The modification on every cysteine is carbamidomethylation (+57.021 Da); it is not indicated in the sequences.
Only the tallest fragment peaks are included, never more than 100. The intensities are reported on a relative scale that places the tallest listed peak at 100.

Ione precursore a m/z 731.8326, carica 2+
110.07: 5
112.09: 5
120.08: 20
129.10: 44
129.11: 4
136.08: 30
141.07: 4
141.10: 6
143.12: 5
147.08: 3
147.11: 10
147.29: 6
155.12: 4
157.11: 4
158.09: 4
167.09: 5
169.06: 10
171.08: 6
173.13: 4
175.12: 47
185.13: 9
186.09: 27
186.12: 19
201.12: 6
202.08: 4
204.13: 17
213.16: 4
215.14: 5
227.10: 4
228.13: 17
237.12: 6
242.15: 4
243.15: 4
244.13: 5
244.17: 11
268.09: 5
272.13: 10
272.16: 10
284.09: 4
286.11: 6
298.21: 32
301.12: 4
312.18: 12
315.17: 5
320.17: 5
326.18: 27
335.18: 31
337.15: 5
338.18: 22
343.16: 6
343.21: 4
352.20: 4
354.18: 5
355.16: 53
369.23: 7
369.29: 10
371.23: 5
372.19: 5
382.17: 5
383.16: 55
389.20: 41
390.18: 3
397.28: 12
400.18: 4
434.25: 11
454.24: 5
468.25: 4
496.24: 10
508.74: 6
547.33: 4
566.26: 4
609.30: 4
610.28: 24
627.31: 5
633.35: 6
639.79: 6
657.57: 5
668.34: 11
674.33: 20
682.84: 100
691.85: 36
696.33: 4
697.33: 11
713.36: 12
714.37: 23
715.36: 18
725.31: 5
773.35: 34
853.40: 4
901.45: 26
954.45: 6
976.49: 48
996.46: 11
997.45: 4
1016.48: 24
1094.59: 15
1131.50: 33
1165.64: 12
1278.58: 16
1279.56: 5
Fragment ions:
112.09: R-NH3 immonium
120.08: F immonium
129.11: R immonium
136.08: Y immonium
157.11: y1-H2O
158.09: a2
169.06: b2-NH3
175.12: y1
186.09: b2
320.17: y2-H2O
337.15: b6-NH3++
338.18: y2
508.74: y7++
610.28: y4
773.35: y5
901.45: y6
1016.48: y7
Assignment: ANFNDKYE(me)EYR
Estimated confidence: 60%
Other contenders: ANFNDKYEE(me)YR (confidence 30%)
The fragments leave the site open.

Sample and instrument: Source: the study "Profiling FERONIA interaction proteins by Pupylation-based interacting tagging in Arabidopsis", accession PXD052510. The sample derives from Arabidopsis thaliana. Sample conditions: strain: Col-0; extract: anti-FLAG immunoprecipitation of pupylated proteins. Cleaved with trypsin. Fragmentation: HCD; instrument: Orbitrap Fusion Lumos.